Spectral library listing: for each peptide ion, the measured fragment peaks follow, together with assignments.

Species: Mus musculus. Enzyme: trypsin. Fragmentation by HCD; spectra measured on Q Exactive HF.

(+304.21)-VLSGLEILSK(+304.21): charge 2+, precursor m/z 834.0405
- 101.072 | 46
- 102.056 | 52 immonium E
- 110.072 | 364
- 120.081 | 152
- 136.076 | 94
- 158.093 | 35
- 159.092 | 62
- 173.150 | 45
- 175.119 | 168
- 175.157 | 44
- 179.170 | 35
- 201.124 | 44 int(LS)
- 230.171 | 462
- 231.098 | 37
- 232.178 | 60
- 233.181 | 109
- 243.134 | 39 int(LE)
- 248.194 | 35
- 258.146 | 40 int(LSG)
- 300.156 | 38 int(GLE)
- 305.215 | 474 cleaved tag
- 376.288 | 405 a1
- 387.188 | 78 int(SGLE)
- 388.288 | 153
- 403.282 | 56
- 404.283 | 999 b1
- 418.298 | 77
- 451.321 | 554 y1
- 472.278 | 38
- 482.262 | 36
- 489.374 | 48 a2
- 500.273 | 119
- 508.344 | 38
- 517.368 | 385 b2
- 520.307 | 38
- 538.354 | 537 y2
- 576.407 | 43 a3
- 586.392 | 36 b3-18
- 604.401 | 224 b3
- 613.357 | 64
- 651.438 | 436 y3
- 661.422 | 251 b4
- 695.409 | 68
- 746.512 | 144 y4-18
- 764.523 | 212 y4
- 774.507 | 284 b5
- 875.554 | 119 y5-18
- 893.566 | 136 y5
- 902.547 | 63
- 903.550 | 831 b6
- 988.642 | 77 y6-18
- 1006.650 | 67 y6
- 1016.634 | 422 b7
- 1063.672 | 103 y7
- 1129.719 | 178 b8
- 1150.704 | 189 y8
- 1216.751 | 51 b9
- 1263.786 | 157 y9
- 1362.859 | 41
- 1437.898 | 41
- 1505.935 | 76
- 1506.929 | 122
- 1509.937 | 215
- 1511.947 | 206
Posterior probability: 0.99

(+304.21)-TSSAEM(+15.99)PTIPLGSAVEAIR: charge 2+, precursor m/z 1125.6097
- 175.120 | 232 y1
- 230.171 | 60
- 232.178 | 38
- 233.181 | 61
- 288.204 | 31 y2
- 305.214 | 66 cleaved tag
- 359.241 | 157 y3
- 362.236 | 36
- 378.268 | 48 a1
- 406.263 | 234 b1
- 426.236 | 38 int(PLGSA)
- 488.284 | 56 y4
- 493.296 | 122 b2
- 525.305 | 53 int(PLGSAV)
- 552.334 | 59 a3
- 562.319 | 54 b3-18
- 580.329 | 196 b3
- 587.354 | 42 y5
- 623.371 | 57 a4
- 633.355 | 30 b4-18
- 651.366 | 254 b4
- 654.348 | 40
- 658.390 | 58 y6
- 694.408 | 40
- 725.385 | 39
- 745.423 | 44 y7
- 752.414 | 139 a5
- 780.409 | 599 b5
- 802.445 | 113 y8
- 838.468 | 31
- 863.447 | 312 b6-64
- 915.531 | 38 y9
- 927.445 | 192 b6
- 994.573 | 40 y10-18
- 995.554 | 76 y10-17
- 1012.582 | 999 y10
- 1043.539 | 53
- 1050.590 | 35
- 1051.091 | 52
- 1061.548 | 130 b8-64
- 1071.595 | 38
- 1084.602 | 88
- 1093.607 | 897 prec-64^2+
- 1118.594 | 47
- 1146.638 | 70
- 1156.623 | 73
- 1174.632 | 152 b9-64
- 1220.618 | 35 b9-18
- 1226.713 | 49 y12
- 1234.681 | 42
- 1238.630 | 65 b9
- 1280.728 | 41
- 1321.752 | 133
- 1323.767 | 532 y13
- 1406.805 | 270 y14-64
- 1535.847 | 76 y15-64
- 1606.882 | 56 y16-64
- 1693.921 | 60 y17-64
- 1780.949 | 97 y18-64
- 2008.052 | 58
- 2024.067 | 37
- 2025.069 | 206
- 2026.069 | 388
- 2090.066 | 49
Posterior probability: 0.99